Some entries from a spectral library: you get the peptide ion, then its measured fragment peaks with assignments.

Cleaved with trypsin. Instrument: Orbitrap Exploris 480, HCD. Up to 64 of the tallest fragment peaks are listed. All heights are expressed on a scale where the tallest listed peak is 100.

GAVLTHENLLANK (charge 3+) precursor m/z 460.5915
101.071   38 a2
102.055   8 immonium E
110.071   37 immonium H
120.081   15
129.066   29 b2
129.102   25 y1-H2O
133.061   66
136.075   17
147.113   19 y1
157.133   12
169.133   14
175.119   41
180.102   7
185.165   11
195.088   6
197.128   10
209.055   7
216.098   10
226.082   12
227.065   23
228.133   10 b3
233.131   51
244.092   47
246.180   9
261.126   22
261.156   11 y2
266.076   6
288.202   28
301.112   11
303.177   7
332.194   12 y3
345.225   17
390.169   6
392.200   9
401.287   16
410.719   12
416.261   23
428.729   29
442.301   6
442.715   22
445.277   6 y4
469.754   10 y8²⁺
472.322   33
520.280   13 y9²⁺
531.288   34
555.366   6
563.324   7
576.817   10 y10²⁺
612.381   53
619.362   11
621.337   8
626.354   8 y11²⁺
642.319   9
659.408   8
660.328   70
676.380   100
708.365   6 b7
737.285   11
773.414   15
783.399   31
801.438   10 y7
807.440   7
814.423   8
938.512   6 y8
Certainty: 99%

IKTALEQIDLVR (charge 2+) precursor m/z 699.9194
102.055   6 immonium E
110.071   11
120.081   14
129.102   100
130.086   6
133.043   9
136.076   21
141.102   7
143.082   6
147.113   12
155.082   6
169.097   8
175.119   17 y1
199.181   14
215.139   6
217.082   5
232.111   67
242.186   27 b2
260.106   65
268.165   5
272.124   10
298.140   5
299.138   10
316.153   6
327.133   12
329.182   6
343.234   6 b3
387.272   8 y3
407.171   11
417.219   9
442.267   5
486.236   5
490.198   5
497.736   13
548.293   7
554.280   13
571.270   10
585.309   7
615.386   7 y5
632.297   6
643.393   11
643.881   5
663.315   6
690.923   9 prec-H2O²⁺
691.412   5 prec-NH3²⁺
740.377   6
743.446   11 y6
771.374   6
795.361   11
807.446   30
826.379   12
872.484   26 y7
897.402   12
908.449   6
985.565   20 y8
994.465   89
1015.610   16
1056.603   24 y9
1071.513   8
1139.648   10 y10-H2O
1140.636   6 y10-NH3
1141.533   37
1157.651   79 y10
1285.596   5
Certainty: 99%